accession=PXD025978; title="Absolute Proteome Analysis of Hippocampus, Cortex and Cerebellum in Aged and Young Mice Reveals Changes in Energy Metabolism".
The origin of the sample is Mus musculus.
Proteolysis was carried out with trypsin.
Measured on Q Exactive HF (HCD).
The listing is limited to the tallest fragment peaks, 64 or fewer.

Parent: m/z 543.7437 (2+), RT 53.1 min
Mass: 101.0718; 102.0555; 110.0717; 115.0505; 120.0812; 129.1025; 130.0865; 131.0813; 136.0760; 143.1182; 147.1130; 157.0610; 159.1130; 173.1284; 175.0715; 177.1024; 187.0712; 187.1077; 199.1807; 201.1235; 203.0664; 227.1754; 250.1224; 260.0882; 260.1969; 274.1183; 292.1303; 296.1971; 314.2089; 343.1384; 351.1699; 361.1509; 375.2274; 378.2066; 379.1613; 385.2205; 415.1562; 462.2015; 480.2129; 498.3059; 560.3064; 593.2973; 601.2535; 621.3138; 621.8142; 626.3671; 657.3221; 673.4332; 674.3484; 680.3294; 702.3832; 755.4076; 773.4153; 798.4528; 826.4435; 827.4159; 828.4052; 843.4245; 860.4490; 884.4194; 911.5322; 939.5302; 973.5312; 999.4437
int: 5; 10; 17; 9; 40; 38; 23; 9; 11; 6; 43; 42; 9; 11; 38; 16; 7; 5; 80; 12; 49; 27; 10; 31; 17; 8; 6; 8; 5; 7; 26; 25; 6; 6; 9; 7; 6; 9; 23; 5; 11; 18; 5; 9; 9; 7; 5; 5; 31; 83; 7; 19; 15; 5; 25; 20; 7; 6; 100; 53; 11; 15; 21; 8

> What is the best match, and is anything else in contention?
SDGFSIETCK
ID confidence: 0.99
Next best: -

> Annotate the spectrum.
y(1) (147.11); y(2) (250.12); y(3) (351.17); y(4) (480.21); y(5) (593.30); y(6) (680.33); y(8) (884.42); y(9) (999.44); b(2) (203.07); b(3) (260.09); y(1)-H2O (129.10); y(1)-NH3 (130.09); y(4)-H2O (462.20); a(2) (175.07); int. GFS-H2O (274.12); int. GFS (292.13); imm E (102.06); imm F (120.08)